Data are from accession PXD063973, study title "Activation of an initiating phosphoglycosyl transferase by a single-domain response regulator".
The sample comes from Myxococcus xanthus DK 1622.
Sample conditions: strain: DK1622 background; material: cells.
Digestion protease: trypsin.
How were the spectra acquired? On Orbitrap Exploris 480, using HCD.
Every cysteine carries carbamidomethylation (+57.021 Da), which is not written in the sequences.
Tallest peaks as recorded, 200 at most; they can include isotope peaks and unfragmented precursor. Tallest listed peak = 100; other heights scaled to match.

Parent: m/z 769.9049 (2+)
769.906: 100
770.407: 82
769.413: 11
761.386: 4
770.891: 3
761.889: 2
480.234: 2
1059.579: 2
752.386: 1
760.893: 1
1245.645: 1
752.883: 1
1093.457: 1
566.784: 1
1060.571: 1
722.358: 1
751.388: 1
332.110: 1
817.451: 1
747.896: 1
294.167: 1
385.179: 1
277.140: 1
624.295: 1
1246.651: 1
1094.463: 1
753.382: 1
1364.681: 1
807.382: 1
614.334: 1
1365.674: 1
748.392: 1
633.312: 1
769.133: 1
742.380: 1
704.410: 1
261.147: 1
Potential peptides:
1. HRADLEQTLSNVR (confidence 0.90)
Mods: none
Theoretical neutral mass: 1537.7961 Da
Precursor error: -0.6 ppm
Share of listed intensity explained: 89%
Backbone bonds with an ion: 5 of 12
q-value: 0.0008
Protein: Heat shock protein 70 family protein (MXAN_5323, Q1D1K0)
Protein positions: 200-212
Organism: Myxococcus xanthus
Observed mass: 1537.795 Da
Order taken from the database: H1-R2, A3-D4, L5-E6, Q7-N11
Peak labels:
817.451: y7
1059.579: y9
1245.645: y11
294.167: b2
480.234: b4
722.358: b6
633.312: b11++
1364.681: b12
277.140: b2-NH3
760.893: parent-H2O++
761.386: parent-NH3++
769.906: parent++
761.889: parent-NH3++ isotope
770.407: parent++ isotope
1246.651: y11 isotope
1365.674: b12 isotope